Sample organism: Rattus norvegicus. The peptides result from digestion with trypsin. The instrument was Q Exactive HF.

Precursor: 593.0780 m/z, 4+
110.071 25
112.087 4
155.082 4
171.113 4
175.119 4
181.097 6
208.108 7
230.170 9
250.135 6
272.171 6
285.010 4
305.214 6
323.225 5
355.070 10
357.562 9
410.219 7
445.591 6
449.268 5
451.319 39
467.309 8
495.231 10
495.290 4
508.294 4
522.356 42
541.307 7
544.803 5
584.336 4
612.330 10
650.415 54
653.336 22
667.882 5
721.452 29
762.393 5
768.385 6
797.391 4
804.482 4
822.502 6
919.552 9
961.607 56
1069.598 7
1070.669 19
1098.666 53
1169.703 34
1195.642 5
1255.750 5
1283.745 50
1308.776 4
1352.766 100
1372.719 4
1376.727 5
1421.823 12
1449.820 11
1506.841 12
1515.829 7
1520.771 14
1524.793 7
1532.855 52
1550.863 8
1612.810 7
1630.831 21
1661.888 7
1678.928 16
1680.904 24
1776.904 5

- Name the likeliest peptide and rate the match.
    [TMTpro]-K[TMTpro]SHHANS[Phospho]PTAGAAK[TMTpro], secure

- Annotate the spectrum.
  imm H = 110.07, whole tag = 305.21, y1+ = 451.32, y2+ = 522.36, y4+ = 650.42, y5+ = 721.45, y6-H2O+ = 804.48, y6+ = 822.50, y7+ = 919.55, b3+ = 961.61, a4+ = 1070.67, b4+ = 1098.67, b5+ = 1169.70, a6+ = 1255.75, b6+ = 1283.75, b7-H3PO4+ = 1352.77, b8-H3PO4+ = 1449.82, b9-H3PO4+ = 1550.86, b9-H2O+ = 1630.83, b11-H3PO4+ = 1678.93, b11+ = 1776.90

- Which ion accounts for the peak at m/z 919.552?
  m/z 919.552 is labelled y7+, which refers to the last 7 residues (PTAGAAK), charge 1+.

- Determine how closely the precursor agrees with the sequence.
  The calculated m/z is 593.0781, so the error is -0.2 ppm.